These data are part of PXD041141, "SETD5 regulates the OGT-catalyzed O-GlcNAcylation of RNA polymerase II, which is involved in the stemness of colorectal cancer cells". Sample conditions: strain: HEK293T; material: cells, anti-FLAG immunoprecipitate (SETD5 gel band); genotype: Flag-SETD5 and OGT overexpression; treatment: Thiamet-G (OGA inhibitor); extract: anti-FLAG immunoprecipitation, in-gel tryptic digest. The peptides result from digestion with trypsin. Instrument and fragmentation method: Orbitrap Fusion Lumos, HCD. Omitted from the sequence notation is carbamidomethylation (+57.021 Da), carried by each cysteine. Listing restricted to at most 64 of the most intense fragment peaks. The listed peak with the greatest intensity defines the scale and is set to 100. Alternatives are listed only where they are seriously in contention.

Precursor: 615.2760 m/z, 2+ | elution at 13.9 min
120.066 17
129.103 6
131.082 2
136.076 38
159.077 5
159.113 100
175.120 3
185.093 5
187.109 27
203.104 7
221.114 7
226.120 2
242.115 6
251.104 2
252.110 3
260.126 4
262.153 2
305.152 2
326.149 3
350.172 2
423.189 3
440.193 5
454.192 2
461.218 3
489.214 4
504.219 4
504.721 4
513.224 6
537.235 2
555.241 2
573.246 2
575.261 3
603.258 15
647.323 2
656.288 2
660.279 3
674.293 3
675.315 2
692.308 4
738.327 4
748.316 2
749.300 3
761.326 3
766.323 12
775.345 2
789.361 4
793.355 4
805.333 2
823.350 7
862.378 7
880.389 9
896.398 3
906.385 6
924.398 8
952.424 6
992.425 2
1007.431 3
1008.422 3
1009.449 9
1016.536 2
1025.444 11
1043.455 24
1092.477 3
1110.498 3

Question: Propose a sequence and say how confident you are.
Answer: SVYSTHNYGTT
Confidence: firm

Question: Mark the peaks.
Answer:
159.113 a2
136.076 Y immonium
187.109 b2
1043.455 y9
120.066 y1
1025.444 y9-18
880.389 y8
1009.449 b9
862.378 y8-18
221.114 y2
203.104 y2-18
513.224 y9-18^2+
952.424 b8
159.077 int GT
440.193 int STHN
260.126 y3-18
692.308 y6
789.361 b7
793.355 y7
489.214 int YSTH
252.110 int HN
326.149 int STH
423.189 y4-18
1092.477 b10-18
674.293 y6-18
1110.498 b10
251.104 int YS
675.315 b6
537.235 y5-18
555.241 y5
992.425 b9-17
647.323 a6
350.172 b3
775.345 y7-18
131.082 int GT-28

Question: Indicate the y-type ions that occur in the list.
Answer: y1, y2, y5, y6, y7, y8 and y9.

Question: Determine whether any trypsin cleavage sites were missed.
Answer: None were missed.

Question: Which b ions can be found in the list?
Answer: b2, b3, b6, b7, b8, b9 and b10.